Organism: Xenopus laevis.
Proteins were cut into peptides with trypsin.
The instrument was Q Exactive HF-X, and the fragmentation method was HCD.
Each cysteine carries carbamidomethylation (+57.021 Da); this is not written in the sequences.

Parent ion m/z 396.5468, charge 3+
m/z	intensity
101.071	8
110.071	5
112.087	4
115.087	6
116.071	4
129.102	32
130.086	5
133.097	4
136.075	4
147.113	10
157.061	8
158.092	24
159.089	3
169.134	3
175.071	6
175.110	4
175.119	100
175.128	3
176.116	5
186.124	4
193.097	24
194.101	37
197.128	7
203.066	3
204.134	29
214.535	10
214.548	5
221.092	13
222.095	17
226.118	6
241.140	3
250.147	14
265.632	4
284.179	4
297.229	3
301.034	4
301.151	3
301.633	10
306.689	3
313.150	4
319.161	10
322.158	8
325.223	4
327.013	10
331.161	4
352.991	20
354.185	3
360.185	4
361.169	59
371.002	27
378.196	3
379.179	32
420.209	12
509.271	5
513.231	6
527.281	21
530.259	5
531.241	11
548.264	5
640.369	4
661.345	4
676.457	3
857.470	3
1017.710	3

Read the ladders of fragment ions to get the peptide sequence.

The precursor m/z of 396.5468 at charge 3+ translates to a neutral mass of 1186.619 Da.

Stepping through the y ions from the C-terminus, beginning from water plus a proton (19.018):
y1 147.113: +128.095 = K
y2 204.134: +57.021 = G
y3 319.161: +115.027 = tentatively D
y4 420.209: +101.048 = T
y5 548.264: +128.055 = Q
y6 661.345: +113.081 = L/I
y8 857.470: +196.125 = possibly P + V
Going from the last y ion to the whole peptide (MH+): 330.16 = a gap, not read here

Starting from a proton (1.007), the b series reads from the N-terminus:
b2 203.066: +202.059 = possibly A + M, or D + S
b3 331.161: +128.095 = K
b5 527.281: +196.120 = possibly P + V
b6 640.369: +113.088 = L/I

So far the sequence reads [202.059 Da]K[196.120 Da]LQT[115.027 Da]GK, with masses in place of the unread parts. Any L could be I.

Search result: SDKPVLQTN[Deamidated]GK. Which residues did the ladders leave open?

Gap 202.059 -> SD (202.059)
Gap 196.120 -> PV (196.121)
Gap 115.027 -> N[Deamidated] (115.027)
Peptide mass: 1186.619 Da (calculated).

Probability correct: 99%
Annotation:
* 101.071 = imm. Q
* 129.102 = y1-H2O+
* 130.086 = y1-NH3+
* 147.113 = y1+
* 175.071 = a2+
* 186.124 = y2-H2O+
* 203.066 = b2+
* 204.134 = y2+
* 265.632 = y5-H2O++
* 301.151 = y3-H2O+
* 313.150 = b3-H2O+
* 319.161 = y3+
* 325.223 = internal KPV
* 331.161 = b3+
* 420.209 = y4+
* 509.271 = b5-H2O+
* 527.281 = b5+
* 530.259 = y5-H2O+
* 531.241 = y5-NH3+
* 548.264 = y5+
* 640.369 = b6+
* 661.345 = y6+
* 857.470 = y8+